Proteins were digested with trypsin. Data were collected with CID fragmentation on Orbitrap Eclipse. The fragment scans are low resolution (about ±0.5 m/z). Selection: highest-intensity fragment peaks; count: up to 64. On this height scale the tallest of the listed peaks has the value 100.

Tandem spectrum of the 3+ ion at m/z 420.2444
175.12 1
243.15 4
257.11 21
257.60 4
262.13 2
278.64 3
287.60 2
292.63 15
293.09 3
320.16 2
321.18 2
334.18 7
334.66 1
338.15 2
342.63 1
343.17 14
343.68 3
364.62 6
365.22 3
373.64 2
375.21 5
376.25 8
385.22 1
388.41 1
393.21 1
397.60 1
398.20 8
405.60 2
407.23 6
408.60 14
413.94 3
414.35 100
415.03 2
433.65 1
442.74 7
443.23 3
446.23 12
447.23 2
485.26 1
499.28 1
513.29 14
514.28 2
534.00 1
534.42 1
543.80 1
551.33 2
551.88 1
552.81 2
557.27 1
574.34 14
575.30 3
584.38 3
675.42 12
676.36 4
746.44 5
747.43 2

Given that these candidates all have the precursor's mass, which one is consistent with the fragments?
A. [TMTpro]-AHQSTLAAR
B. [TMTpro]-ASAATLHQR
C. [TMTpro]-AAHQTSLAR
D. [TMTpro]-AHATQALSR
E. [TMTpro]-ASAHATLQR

[TMTpro]-AHATQALSR (D). Matches (b and y ions) = 10 for A, 4 for B, 10 for C, 19 for D and 4 for E.

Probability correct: 99%
Matched peaks:
m/z 414.35: p-H2O(3+)
m/z 257.11: b2(2+)
m/z 292.63: b3(2+)
m/z 574.34: y5
m/z 513.29: b2
m/z 343.17: b4(2+)
m/z 675.42: y6
m/z 446.23: y4
m/z 376.25: b1
m/z 334.18: b4-H2O(2+)
m/z 407.23: b5(2+)
m/z 375.21: y3
m/z 746.44: y7
m/z 676.36: y6 isotope
m/z 584.38: b3
m/z 575.30: y5 isotope
m/z 338.15: y6(2+)
m/z 514.28: b2 isotope
m/z 447.23: y4 isotope
m/z 262.13: y2
m/z 747.43: y7 isotope